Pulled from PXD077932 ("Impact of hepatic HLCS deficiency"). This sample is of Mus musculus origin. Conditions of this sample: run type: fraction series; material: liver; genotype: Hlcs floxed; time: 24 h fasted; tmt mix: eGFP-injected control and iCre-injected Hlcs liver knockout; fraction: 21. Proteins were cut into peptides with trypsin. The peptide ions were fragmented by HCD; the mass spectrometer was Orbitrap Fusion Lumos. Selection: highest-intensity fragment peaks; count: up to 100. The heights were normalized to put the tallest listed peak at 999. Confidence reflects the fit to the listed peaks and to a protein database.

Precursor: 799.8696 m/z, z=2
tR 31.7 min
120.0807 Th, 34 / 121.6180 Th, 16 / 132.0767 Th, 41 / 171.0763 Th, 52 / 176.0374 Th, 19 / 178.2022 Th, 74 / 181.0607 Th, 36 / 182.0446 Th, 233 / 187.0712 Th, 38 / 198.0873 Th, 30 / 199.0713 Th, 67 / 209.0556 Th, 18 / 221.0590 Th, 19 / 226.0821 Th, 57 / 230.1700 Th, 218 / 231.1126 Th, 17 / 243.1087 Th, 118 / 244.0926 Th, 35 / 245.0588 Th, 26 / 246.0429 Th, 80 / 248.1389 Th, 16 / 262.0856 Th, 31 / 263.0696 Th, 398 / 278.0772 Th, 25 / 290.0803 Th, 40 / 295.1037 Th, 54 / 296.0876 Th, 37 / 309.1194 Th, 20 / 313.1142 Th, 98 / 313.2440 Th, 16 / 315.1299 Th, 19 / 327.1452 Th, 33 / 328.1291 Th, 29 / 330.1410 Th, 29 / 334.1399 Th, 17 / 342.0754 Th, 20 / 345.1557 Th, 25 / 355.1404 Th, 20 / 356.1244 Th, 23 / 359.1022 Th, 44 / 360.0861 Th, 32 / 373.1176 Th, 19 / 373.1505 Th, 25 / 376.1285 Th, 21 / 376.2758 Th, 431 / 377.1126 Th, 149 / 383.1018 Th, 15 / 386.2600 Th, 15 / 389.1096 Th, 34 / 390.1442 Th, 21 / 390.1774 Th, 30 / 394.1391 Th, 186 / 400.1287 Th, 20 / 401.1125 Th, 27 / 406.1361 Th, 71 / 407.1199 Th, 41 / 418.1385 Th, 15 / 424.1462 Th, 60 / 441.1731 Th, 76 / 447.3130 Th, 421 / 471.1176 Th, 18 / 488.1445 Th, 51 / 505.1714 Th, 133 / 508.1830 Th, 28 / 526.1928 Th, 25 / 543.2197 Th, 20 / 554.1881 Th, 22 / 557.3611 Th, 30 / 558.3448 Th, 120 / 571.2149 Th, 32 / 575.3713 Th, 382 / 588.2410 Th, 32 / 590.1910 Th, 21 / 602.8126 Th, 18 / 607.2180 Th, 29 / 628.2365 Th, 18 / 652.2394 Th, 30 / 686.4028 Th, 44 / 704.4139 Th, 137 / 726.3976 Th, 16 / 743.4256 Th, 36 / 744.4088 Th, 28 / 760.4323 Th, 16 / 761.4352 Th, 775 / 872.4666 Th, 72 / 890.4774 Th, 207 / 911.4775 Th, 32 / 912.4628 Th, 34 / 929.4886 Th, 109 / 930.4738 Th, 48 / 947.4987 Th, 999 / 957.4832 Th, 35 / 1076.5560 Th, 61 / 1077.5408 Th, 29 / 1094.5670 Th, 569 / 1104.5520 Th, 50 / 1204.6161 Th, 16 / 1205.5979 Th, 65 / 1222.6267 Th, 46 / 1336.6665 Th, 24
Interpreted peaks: 120.0807: Imm-F | 187.0712: internal-GE | 199.0713: b2-CH4SO | 226.0821: internal-GEG-H2O | 230.1700: intact tag | 243.1087: internal-NQ | 244.0926: internal-GEG | 245.0588: b2-H2O | 262.0856: internal-M(ox)N | 263.0696: b2 | 313.1142: b3-CH4SO | 315.1299: internal-GEQ | 334.1399: internal-FGE | 359.1022: b3-H2O | 360.0861: b3-NH3 | 376.2758: y1 | 377.1126: b3 | 390.1442: internal-M(ox)NQ | 390.1774: internal-NQF | 441.1731: b4-CH4SO | 447.3130: y2 | 488.1445: b4-NH3 | 505.1714: b4 | 557.3611: y3-H2O | 558.3448: y3-NH3 | 575.3713: y3 | 588.2410: b5-CH4SO | 602.8126: y9-H2O²⁺ | 652.2394: b5 | 686.4028: y4-H2O | 704.4139: y4 | 743.4256: y5-H2O | 744.4088: y5-NH3 | 761.4352: y5 | 872.4666: y6-H2O | 890.4774: y6 | 929.4886: y7-H2O | 930.4738: y7-NH3 | 947.4987: y7 | 1076.5560: y8-H2O | 1077.5408: y8-NH3 | 1094.5670: y8 | 1204.6161: y9-H2O | 1205.5979: y9-NH3 | 1222.6267: y9 | 1336.6665: y10
Proposed sequence: DM(ox)NQFGEGEQAK(tmt) (very high)
Elemental formula: C63[13C]4H104N17[15N]O25S; Calculated monoisotopic mass: 1597.7245 Da; Share of listed intensity explained: 77%; Cleavages seen: 10 of 11; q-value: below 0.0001; From protein: Vigilin (Hdlbp, Q8VDJ3); Residues: 91-102; Protein's organism: Mus musculus; Precursor neutral mass: 1597.725 Da; Order not shown by the fragments: D1-M2